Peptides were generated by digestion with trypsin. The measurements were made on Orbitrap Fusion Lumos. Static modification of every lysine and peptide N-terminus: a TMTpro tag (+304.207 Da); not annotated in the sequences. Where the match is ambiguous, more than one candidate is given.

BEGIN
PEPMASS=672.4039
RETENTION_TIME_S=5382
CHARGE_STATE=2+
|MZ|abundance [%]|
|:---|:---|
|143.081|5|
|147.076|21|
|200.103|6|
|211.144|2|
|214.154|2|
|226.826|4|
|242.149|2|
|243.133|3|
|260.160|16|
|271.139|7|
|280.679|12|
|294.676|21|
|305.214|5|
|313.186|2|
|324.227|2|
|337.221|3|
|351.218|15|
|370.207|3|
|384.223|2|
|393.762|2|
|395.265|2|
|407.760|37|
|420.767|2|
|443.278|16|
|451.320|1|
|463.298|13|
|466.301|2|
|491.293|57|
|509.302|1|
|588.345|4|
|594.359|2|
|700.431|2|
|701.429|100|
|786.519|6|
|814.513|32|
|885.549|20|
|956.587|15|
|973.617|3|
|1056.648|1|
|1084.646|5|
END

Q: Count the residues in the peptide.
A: 9 residues.

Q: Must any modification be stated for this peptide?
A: No modifications to list.

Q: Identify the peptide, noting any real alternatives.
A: WPLIAAQLQ (confident, 99%)

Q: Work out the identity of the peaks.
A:
143.081: int. AA
147.076: y(1)
200.103: int. AQ
211.144: int. PL
242.149: y(2)-H2O
243.133: y(2)-NH3
260.160: y(2)
271.139: int. AAQ
305.214: tag ion
313.186: int. AQL
324.227: int. PLI
370.207: y(3)-H2O
384.223: int. IAAQ
395.265: int. PLIA
463.298: a(1)
466.301: int. PLIAA
491.293: b(1)
588.345: b(2)
594.359: int. PLIAAQ
701.429: b(3)
786.519: a(4)
814.513: b(4)
885.549: b(5)
956.587: b(6)
1056.648: a(7)
1084.646: b(7)

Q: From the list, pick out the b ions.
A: b1, b2, b3, b4, b5, b6 and b7.

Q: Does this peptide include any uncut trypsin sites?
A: No site was missed.

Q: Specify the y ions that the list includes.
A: y1 and y2.